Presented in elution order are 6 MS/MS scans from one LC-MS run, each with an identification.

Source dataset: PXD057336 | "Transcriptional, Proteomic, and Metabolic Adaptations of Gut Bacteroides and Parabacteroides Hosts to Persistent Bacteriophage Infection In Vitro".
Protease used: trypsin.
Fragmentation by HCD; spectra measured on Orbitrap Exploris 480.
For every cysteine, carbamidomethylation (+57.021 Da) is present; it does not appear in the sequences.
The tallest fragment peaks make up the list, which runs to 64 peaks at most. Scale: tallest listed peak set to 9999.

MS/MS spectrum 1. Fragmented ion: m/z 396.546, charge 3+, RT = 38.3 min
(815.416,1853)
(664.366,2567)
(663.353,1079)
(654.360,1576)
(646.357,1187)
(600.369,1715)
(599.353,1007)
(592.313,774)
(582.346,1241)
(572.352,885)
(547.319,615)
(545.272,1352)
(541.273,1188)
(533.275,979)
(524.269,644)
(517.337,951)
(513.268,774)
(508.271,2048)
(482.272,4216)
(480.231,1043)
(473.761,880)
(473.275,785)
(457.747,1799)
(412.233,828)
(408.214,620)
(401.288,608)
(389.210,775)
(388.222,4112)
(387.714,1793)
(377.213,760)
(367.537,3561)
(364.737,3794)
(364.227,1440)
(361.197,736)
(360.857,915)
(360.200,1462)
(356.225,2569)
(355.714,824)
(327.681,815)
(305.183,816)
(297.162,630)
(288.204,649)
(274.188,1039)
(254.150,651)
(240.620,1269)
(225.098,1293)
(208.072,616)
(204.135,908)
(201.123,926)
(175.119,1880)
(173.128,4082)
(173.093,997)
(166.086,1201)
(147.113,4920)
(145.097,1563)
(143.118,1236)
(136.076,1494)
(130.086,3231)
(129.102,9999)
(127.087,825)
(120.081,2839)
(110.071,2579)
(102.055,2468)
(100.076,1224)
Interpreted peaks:
  175.119 y1 +R
  288.204 y2 +I
  401.288 y3 +I
  482.272 y7(2+)
  367.537 y8(3+) +H
  225.098 b2 +SH
  547.319 y4-NH3
  473.761 y7-NH3(2+)
  110.071 Imm-H
  136.076 Imm-Y
Rank 1: SHQRDYIIR [strong, 90%]
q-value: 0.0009
Measured neutral mass: 1186.616 Da

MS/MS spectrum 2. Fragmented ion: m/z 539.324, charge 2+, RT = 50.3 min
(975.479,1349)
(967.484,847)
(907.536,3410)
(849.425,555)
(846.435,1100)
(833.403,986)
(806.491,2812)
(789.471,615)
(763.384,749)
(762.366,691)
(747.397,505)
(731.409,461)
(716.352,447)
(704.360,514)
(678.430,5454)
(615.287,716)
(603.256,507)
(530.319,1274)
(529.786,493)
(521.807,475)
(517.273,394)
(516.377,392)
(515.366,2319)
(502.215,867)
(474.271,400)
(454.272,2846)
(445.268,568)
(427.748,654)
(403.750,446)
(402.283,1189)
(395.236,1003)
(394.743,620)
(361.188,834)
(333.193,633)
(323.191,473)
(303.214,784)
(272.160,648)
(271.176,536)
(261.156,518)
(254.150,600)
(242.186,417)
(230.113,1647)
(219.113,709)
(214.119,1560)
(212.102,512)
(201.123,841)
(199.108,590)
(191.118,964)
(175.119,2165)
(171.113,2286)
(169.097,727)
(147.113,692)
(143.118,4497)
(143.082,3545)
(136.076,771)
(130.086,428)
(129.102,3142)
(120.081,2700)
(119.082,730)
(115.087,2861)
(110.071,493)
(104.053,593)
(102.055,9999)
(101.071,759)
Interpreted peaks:
  175.119 y1 +R
  303.214 y2 +K
  402.283 y3 +V
  515.366 y4 +L
  678.430 y5 +Y
  806.491 y6 +Q
  403.750 y6(2+)
  907.536 y7 +T
  454.272 y7(2+)
  171.113 b2 +GL
  272.160 b3 +T
  395.236 y6-NH3(2+)
  445.268 y7-H2O(2+)
  254.150 b3-H2O
  143.118 a2
  530.319 precursor-H2O(2+)
  101.071 Imm-Q
  136.076 Imm-Y
Rank 1: GLTQYLVKR [very strong, 99%]
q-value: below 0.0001
Measured neutral mass: 1076.633 Da

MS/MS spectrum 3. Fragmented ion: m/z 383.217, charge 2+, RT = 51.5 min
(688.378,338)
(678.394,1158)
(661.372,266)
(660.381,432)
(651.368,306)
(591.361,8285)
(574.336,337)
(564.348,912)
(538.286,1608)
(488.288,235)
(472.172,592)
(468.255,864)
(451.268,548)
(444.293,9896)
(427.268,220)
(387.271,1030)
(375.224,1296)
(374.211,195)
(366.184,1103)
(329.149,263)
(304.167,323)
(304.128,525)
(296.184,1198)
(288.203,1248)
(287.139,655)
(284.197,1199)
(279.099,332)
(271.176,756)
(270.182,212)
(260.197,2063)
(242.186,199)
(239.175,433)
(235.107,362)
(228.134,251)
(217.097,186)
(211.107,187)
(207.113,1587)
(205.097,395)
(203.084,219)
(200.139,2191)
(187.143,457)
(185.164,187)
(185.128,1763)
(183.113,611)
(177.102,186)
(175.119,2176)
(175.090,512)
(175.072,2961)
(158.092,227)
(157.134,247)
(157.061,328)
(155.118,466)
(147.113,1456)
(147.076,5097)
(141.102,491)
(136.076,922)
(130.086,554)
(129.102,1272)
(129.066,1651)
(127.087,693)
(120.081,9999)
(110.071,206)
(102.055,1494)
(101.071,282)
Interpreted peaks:
  175.119 y1 +R
  288.203 y2 +L
  387.271 y3 +V
  444.293 y4 +G
  591.361 y5 +F
  296.184 y5(2+)
  678.394 y6 +S
  175.072 b2 +SS
  158.092 y1-NH3
  271.176 y2-NH3
  427.268 y4-NH3
  574.336 y5-NH3
  660.381 y6-H2O
  661.372 y6-NH3
  157.061 b2-H2O
  304.128 b3-H2O
  147.076 a2
  374.211 precursor-H2O(2+)
  177.102 int(FG-CO)
  205.097 int(FG)
  207.113 int(SF-CO)
  217.097 int(SF-H2O)
  235.107 int(SF)
  270.182 int(GVL)
  304.167 int(FGV)
  120.081 Imm-F
Rank 1: SSFGVLR [very strong, 99%]
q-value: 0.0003
Measured neutral mass: 764.419 Da

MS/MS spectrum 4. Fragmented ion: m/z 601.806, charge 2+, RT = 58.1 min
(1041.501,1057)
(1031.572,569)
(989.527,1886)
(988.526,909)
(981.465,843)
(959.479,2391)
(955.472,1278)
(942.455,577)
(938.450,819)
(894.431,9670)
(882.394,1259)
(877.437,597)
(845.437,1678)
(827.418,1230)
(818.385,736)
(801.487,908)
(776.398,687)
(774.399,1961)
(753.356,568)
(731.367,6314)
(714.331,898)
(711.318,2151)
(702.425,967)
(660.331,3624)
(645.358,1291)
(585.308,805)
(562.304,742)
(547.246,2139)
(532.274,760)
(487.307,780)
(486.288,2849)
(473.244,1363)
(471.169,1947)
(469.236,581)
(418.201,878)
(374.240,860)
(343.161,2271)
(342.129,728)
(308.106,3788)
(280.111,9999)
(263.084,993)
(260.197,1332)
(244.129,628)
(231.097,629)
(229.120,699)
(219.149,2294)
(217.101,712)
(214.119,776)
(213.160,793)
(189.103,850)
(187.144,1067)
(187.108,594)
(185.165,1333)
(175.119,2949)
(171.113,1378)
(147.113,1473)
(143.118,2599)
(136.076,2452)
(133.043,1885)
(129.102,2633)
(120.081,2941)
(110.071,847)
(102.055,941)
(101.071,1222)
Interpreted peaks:
  175.119 y1 +R
  532.274 y4 +DEL
  645.358 y5 +L
  774.399 y6 +E
  845.437 y7 +A
  959.479 y8 +N
  244.129 b3 +SGV
  942.455 y8-NH3
  102.055 Imm-E
Rank 1: SGVNAELDELR [strong, 90%]
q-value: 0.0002
Measured neutral mass: 1201.597 Da
Looks chimeric with: CFYALEQDR (2+, m/z 601.27): b2 308.106, b3 471.169, y4 547.246, y5 660.331, y6 731.367, y7 894.431, y8 1041.501

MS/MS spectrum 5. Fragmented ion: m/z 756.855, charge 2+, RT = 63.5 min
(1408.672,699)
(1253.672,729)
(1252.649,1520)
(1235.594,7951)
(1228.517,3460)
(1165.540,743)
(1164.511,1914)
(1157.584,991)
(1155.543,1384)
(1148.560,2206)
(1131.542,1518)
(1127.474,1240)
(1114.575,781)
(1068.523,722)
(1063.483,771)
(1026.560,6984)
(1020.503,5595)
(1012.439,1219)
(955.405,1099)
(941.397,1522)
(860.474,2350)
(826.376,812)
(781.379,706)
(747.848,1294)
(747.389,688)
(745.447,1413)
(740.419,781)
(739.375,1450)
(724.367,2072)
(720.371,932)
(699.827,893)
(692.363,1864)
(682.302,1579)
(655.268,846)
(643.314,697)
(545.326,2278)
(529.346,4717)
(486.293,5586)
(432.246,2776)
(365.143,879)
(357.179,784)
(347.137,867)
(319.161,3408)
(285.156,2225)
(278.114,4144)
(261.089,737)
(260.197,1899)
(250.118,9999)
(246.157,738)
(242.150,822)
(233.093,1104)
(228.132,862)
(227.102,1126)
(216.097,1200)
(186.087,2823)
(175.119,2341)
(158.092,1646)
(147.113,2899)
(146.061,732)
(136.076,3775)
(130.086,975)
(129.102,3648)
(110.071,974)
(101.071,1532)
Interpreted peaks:
  147.113 y1 +K
  319.161 y3 +GD
  432.246 y4 +L
  545.326 y5 +L
  745.447 y7 +SL
  860.474 y8 +D
  1020.503 y9 +C
  1148.560 y10 +Q
  1235.594 y11 +S
  699.827 y12(2+) +Y
  278.114 b2 +NY
  365.143 b3 +S
  129.102 y1-H2O
  130.086 y1-NH3
  1131.542 y10-NH3
  261.089 b2-NH3
  347.137 b3-H2O
  250.118 a2
  747.848 precursor-H2O(2+)
  216.097 int(SQ)
  101.071 Imm-Q
  136.076 Imm-Y
Rank 1: NYSQCDSLLLGDK [very strong, 99%]
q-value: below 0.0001
Measured neutral mass: 1511.695 Da

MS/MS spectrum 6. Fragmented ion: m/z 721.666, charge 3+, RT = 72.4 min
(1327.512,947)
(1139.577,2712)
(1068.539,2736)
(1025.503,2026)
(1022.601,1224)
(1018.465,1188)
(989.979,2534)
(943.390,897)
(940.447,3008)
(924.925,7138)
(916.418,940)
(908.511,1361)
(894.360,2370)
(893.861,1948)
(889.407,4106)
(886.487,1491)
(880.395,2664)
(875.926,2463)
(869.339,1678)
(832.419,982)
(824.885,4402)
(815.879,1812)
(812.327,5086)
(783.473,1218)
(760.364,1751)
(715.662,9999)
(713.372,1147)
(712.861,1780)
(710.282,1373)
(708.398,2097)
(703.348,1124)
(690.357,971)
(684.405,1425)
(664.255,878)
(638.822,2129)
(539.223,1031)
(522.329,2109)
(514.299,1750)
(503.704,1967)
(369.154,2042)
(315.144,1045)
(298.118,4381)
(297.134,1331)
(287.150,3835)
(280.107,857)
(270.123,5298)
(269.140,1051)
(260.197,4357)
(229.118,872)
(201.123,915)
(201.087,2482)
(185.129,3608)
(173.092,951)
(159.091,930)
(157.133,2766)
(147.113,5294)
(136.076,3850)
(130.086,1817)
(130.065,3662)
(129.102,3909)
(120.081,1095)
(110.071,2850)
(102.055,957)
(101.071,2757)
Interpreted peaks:
  147.113 y1 +K
  260.197 y2 +I
  522.329 y4 +YV
  708.398 y6 +AD
  908.511 y8 +SL
  1068.539 y9 +C
  1139.577 y10 +A
  638.822 y11(2+) +H
  703.348 y12(2+) +E
  760.364 y13(2+) +N
  824.885 y14(2+) +E
  889.407 y15(2+) +E
  924.925 y16(2+) +A
  315.144 b2 +QW
  129.102 y1-H2O
  130.086 y1-NH3
  815.879 y14-H2O(2+)
  880.395 y15-H2O(2+)
  916.418 y16-NH3(2+)
  297.134 b2-H2O
  298.118 b2-NH3
  369.154 b3-NH3
  869.339 b7-H2O
  503.704 b8-H2O(2+)
  539.223 b9-H2O(2+)
  812.327 b14-H2O(2+)
  893.861 b15-H2O(2+)
  894.360 b15-NH3(2+)
  943.390 b16-H2O(2+)
  101.071 a1
  287.150 a2
  715.662 precursor-H2O(3+)
  157.133 int(LA-CO)
  173.092 int(AE-CO)
  185.129 int(LA)
  201.087 int(AE)
  201.123 int(SL)
  102.055 Imm-E
  110.071 Imm-H
  136.076 Imm-Y
  159.091 Imm-W
Rank 1: QWAEENEHACSLADYVIK [very strong, 99%]
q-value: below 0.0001
Measured neutral mass: 2161.976 Da